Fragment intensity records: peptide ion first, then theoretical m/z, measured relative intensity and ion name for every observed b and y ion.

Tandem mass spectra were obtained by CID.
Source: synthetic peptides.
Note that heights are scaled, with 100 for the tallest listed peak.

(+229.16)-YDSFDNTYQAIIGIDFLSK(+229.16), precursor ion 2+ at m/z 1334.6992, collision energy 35
376.276 / 3 y1 | 393.234 / 2 b1 | 463.308 / 17 y2 | 508.260 / 28 b2 | 576.392 / 8 y3 | 595.292 / 7 b3 | 717.432 / 6 y11++ | 723.460 / 63 y4 |
742.361 / 8 b4 | 798.964 / 3 y12++ | 838.487 / 34 y5 | 849.487 / 1 y13++ | 857.388 / 87 b5 | 906.509 / 2 y14++ | 951.571 / 11 y6 | 964.022 / 3 y15++ |
971.431 / 14 b6 | 1008.593 / 100 y7 | 1037.557 / 1 y16++ | 1072.479 / 21 b7 | 1081.073 / 2 y17++ | 1121.677 / 68 y8 | 1138.586 / 1 y18++ | 1234.761 / 36 y9 |
1235.542 / 35 b8 | 1305.798 / 36 y10 | 1363.600 / 30 b9 | 1433.857 / 15 y11 | 1434.637 / 55 b10 | 1547.722 / 60 b11 | 1596.920 / 16 y12 | 1660.806 / 45 b12 |
1697.968 / 12 y13 | 1717.827 / 11 b13 | 1812.010 / 39 y14 | 1830.911 / 12 b14 | 1927.037 / 5 y15 | 1945.938 / 24 b15

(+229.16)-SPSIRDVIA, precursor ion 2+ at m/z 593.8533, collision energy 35
203.139 / 2 y2 | 287.171 / 3 y5++ | 317.202 / 31 b1 | 385.740 / 18 b5++ | 387.229 / 2 y7++ | 435.756 / 4 y8++ | 443.253 / 80 b6++ | 492.787 / 46 b7++ |
501.287 / 11 b3 | 549.329 / 100 b8++ | 573.336 / 3 y5 | 614.371 / 15 b4 | 686.420 / 3 y6 | 773.452 / 2 y7 | 870.504 / 64 y8 | 984.568 / 4 b7

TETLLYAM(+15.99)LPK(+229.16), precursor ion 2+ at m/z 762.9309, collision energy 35
332.145 / 1 b3 | 376.276 / 12 y1 | 445.229 / 2 b4 | 473.328 / 100 y2 | 540.820 / 8 y7++ | 558.313 / 7 b5 | 586.413 / 21 y3 | 597.362 / 3 y8++ |
647.886 / 9 y9++ | 712.407 / 2 y10++ | 721.377 / 12 b6 | 733.448 / 24 y4 | 792.414 / 5 b7 | 804.485 / 37 y5 | 939.449 / 12 b8 | 967.548 / 33 y6 |
1052.533 / 37 b9 | 1080.632 / 6 y7 | 1149.586 / 2 b10 | 1294.764 / 1 y9

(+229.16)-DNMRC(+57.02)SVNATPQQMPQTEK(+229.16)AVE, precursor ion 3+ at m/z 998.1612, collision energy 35
345.197 / 6 b1 | 373.694 / 1 b4++ | 459.240 / 2 b2 | 497.226 / 1 b6++ | 546.760 / 3 b7++ | 565.816 / 7 y8++ | 590.281 / 2 b3 | 603.781 / 13 b8++ |
631.337 / 1 y9++ | 639.300 / 11 b9++ | 675.424 / 17 y4 | 689.824 / 34 b10++ | 738.350 / 4 b11++ | 746.382 / 3 b4 | 759.395 / 3 y11++ | 802.380 / 12 b12++ |
804.466 / 7 y5 | 807.922 / 18 y12++ | 858.445 / 13 y13++ | 866.409 / 80 b13++ | 893.964 / 4 y14++ | 905.514 / 9 y6 | 906.412 / 8 b5 | 931.929 / 73 b14++ |
950.985 / 8 y15++ | 980.455 / 6 b15++ | 1033.573 / 3 y7 | 1044.485 / 7 b16++ | 1092.513 / 4 b7 | 1095.009 / 3 b17++ | 1130.625 / 100 y8 | 1159.530 / 7 b18++ |
1202.102 / 3 y19++ | 1206.556 / 4 b8 | 1261.666 / 19 y9 | 1267.622 / 3 y20++ | 1277.593 / 7 b9 | 1324.643 / 12 y21++ | 1338.159 / 1 b19++ | 1373.677 / 6 b20++ |
1378.641 / 24 b10 | 1389.724 / 6 y10 | 1603.752 / 1 b12 | 1614.836 / 12 y12 | 1731.810 / 2 b13 | 1862.851 / 3 b14

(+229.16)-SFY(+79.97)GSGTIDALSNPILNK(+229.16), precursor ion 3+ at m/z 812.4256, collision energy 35
302.205 / 2 y3++ | 358.747 / 8 y4++ | 376.276 / 82 y1 | 407.273 / 48 y5++ | 464.271 / 20 b2 | 490.319 / 100 y2 | 507.811 / 12 y7++ | 564.353 / 12 y8++ |
599.871 / 14 y9++ | 603.403 / 96 y3 | 657.385 / 16 y10++ | 707.300 / 18 b3 | 713.927 / 64 y11++ | 716.487 / 46 y4 | 764.322 / 26 b4 | 792.962 / 92 y13++ |
836.478 / 8 y14++ | 851.354 / 22 b5 | 864.988 / 6 y15++ | 908.375 / 78 b6 | 927.582 / 58 y6 | 986.503 / 10 y16++ | 1009.423 / 8 b7 | 1014.615 / 54 y7 |
1060.037 / 10 y17++ | 1122.507 / 28 b8 | 1127.699 / 10 y8 | 1198.736 / 2 y9 | 1237.534 / 16 b9 | 1308.571 / 18 b10 | 1313.763 / 6 y10 | 1421.655 / 14 b11 |
1508.687 / 6 b12 | 1622.730 / 14 b13

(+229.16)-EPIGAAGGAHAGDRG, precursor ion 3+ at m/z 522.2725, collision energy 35
232.140 / 22 y2 | 306.646 / 66 y6++ | 342.165 / 11 y7++ | 347.167 / 2 y3 | 359.213 / 20 b1 | 370.675 / 26 y8++ | 399.186 / 58 y9++ | 404.189 / 55 y4 |
434.705 / 46 y10++ | 456.266 / 10 b2 | 470.223 / 8 y11++ | 475.226 / 100 y5 | 498.734 / 27 y12++ | 545.796 / 72 b10++ | 555.276 / 3 y13++ | 569.350 / 20 b3 |
581.314 / 42 b11++ | 603.802 / 38 y14++ | 609.825 / 5 b12++ | 612.285 / 62 y6 | 626.371 / 44 b4 | 667.339 / 51 b13++ | 683.322 / 14 y7 | 697.408 / 71 b5 |
740.343 / 22 y8 | 745.389 / 1 b14++ | 768.445 / 32 b6 | 797.365 / 44 y9 | 825.467 / 13 b7 | 868.402 / 9 y10 | 882.488 / 11 b8 | 939.439 / 1 y11 |
953.525 / 35 b9 | 996.461 / 3 y12

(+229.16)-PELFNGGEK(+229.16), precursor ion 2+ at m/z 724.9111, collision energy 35
376.276 / 52 y1 | 456.266 / 100 b2 | 497.282 / 1 y7++ | 505.318 / 10 y2 | 561.803 / 2 y8++ | 562.340 / 15 y3 | 569.350 / 59 b3 | 619.361 / 49 y4 |
733.404 / 42 y5 | 830.461 / 38 b5 | 880.473 / 83 y6 | 887.482 / 14 b6 | 944.504 / 12 b7 | 993.557 / 68 y7 | 1073.547 / 50 b8 | 1122.599 / 9 y8

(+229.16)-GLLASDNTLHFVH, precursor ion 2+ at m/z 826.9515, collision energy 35
255.145 / 1 y2 | 400.276 / 2 b2 | 402.214 / 4 y3 | 513.360 / 4 b3 | 539.273 / 5 y4 | 570.775 / 1 y10++ | 584.397 / 2 b4 | 626.348 / 63 b10++ |
627.317 / 5 y11++ | 671.429 / 2 b5 | 699.883 / 95 b11++ | 749.417 / 100 b12++ | 753.404 / 2 y6 | 786.456 / 19 b6 | 867.447 / 5 y7 | 900.499 / 1 b7 |
1001.547 / 6 b8 | 1069.506 / 2 y9 | 1114.631 / 28 b9 | 1140.543 / 2 y10 | 1251.689 / 11 b10 | 1253.627 / 2 y11 | 1398.758 / 6 b11 | 1497.826 / 7 b12